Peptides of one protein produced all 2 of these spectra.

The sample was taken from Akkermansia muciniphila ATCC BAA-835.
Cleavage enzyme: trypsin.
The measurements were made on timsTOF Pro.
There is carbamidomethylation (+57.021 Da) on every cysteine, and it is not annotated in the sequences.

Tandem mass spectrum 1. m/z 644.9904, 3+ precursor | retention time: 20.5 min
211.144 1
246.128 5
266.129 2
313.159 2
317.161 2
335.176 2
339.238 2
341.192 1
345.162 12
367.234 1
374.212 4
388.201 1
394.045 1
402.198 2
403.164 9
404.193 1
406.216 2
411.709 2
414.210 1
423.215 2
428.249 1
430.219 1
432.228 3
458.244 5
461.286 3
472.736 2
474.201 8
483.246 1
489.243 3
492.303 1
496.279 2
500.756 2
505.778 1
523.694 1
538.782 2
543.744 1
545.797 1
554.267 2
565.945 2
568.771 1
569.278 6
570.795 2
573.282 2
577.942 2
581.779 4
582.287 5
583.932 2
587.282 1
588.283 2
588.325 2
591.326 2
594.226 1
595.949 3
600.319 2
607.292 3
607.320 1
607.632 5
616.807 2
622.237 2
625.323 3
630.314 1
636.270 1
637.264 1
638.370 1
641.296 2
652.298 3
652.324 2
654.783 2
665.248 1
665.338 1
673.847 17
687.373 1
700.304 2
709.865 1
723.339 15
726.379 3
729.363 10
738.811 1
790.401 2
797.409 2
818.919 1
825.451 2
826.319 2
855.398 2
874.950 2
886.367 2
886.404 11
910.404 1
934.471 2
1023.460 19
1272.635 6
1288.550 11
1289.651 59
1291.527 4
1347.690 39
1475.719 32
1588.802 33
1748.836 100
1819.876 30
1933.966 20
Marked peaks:
ion	m/z
y3+	374.21
y4+	489.24
y5+	652.30
y6+	723.34
y7+	886.40
y8+	1023.46
y9++	568.77
y10++	625.32
y11++	673.85
y12+	1475.72
y13+	1588.80
y14+	1748.84
y15+	1819.88
y15+++	607.29
b3+	345.16
b4+	458.24
b5+	587.28
b7+	797.41
y10-NH3++	616.81
y11-NH3++	665.34
y12-H2O++	729.36
b5-H2O+	569.28
a3+	317.16
internal PL	211.14
internal CLE	403.16
internal IHY	414.21
internal PLIH	461.29
internal ACLE	474.20
y15+++ iso1	607.63
Candidates, best first:
- LACLEPLIHYAYDQAR, 99%

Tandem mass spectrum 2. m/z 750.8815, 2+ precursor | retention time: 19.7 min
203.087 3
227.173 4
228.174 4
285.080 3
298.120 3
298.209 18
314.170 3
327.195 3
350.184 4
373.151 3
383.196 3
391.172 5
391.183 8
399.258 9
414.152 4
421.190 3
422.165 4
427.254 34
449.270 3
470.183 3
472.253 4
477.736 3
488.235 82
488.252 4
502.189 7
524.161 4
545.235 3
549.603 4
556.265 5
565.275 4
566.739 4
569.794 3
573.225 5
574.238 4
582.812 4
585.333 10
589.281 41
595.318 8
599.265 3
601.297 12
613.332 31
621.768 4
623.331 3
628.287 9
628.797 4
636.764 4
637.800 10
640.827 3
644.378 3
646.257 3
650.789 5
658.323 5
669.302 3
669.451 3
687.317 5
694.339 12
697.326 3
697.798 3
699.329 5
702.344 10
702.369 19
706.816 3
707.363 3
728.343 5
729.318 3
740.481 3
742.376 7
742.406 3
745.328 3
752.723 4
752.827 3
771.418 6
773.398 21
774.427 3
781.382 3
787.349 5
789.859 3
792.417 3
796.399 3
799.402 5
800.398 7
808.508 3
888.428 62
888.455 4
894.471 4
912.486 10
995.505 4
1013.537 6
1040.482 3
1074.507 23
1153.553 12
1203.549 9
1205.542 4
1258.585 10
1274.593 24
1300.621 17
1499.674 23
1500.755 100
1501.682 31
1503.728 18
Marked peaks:
ion	m/z
y3+	391.18
y4+	488.24
y5+	589.28
y6+	702.37
y7+	773.40
y8+	888.43
y9+	1074.51
y10+	1203.55
y11+	1274.59
y11++	637.80
y12++	694.34
b2+	227.17
b3+	298.21
b4+	427.25
b5+	613.33
b7+	799.40
b8+	912.49
b9+	1013.54
y11-H2O++	628.80
b5-H2O+	595.32
b7-H2O+	781.38
b8-H2O+	894.47
b9-H2O+	995.51
a4+	399.26
precursor-NH3++	742.38
precursor+	1500.76
internal IAE	314.17
internal WDA	373.15
internal AEWD	502.19
Candidates, best first:
- LIAEWDALTPEDK, 99%

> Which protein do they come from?
Uncharacterized protein (Amuc_1717, B2UMH9).

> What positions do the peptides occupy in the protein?
LACLEPLIHYAYDQAR (186-201), LIAEWDALTPEDK (457-469).

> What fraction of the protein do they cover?
The protein has 530 residues and they cover 29 of them (5%).